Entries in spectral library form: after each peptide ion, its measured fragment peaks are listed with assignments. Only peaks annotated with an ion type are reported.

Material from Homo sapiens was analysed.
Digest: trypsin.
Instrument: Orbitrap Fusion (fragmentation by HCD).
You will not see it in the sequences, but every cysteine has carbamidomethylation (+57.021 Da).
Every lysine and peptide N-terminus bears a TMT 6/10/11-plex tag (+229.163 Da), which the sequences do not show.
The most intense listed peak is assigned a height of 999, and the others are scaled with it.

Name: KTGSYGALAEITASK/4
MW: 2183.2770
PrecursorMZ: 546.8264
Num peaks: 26
136.075 66 imm. Y
145.097 108 TA-CO internal
173.091 34 TA internal
187.146 31 IT-CO internal
197.128 36 IT-H2O internal
201.086 41 AE internal
215.140 83 IT internal
230.169 282 intact tag
376.275 324 y1
416.770 44 b4++
445.299 36 y2-H2O
463.307 495 y2
498.301 67 b5++
526.808 339 b6++
534.345 330 y3
562.328 999 b7++
617.382 36 y4-H2O
618.374 55 y4-NH3
618.869 648 b8++
635.390 306 y4
645.377 60 b9-H2O++
654.390 565 b9++
718.912 354 b10++
748.484 32 y5
859.497 34 y6-H2O
1123.655 63 b7
Reliability: secure

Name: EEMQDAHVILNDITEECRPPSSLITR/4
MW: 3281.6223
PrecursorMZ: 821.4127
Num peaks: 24
175.118 231 y1
209.103 151 AH internal
230.169 246 intact tag
308.170 64 AHV internal
343.161 111 LND internal
488.255 154 b2
535.741 726 b7++
585.275 223 b8++
593.820 162 y10++
619.293 143 b3
658.338 84 y11++
747.355 76 b4
829.928 285 y14++
862.380 786 b5
870.502 371 y8
887.445 85 y15++
905.425 70 a6
933.416 999 b6
944.461 217 y16++
1001.005 374 y17++
1057.553 554 y18++
1070.477 65 b7
1107.088 248 y19++
1528.738 70 y13-NH3
Reliability: secure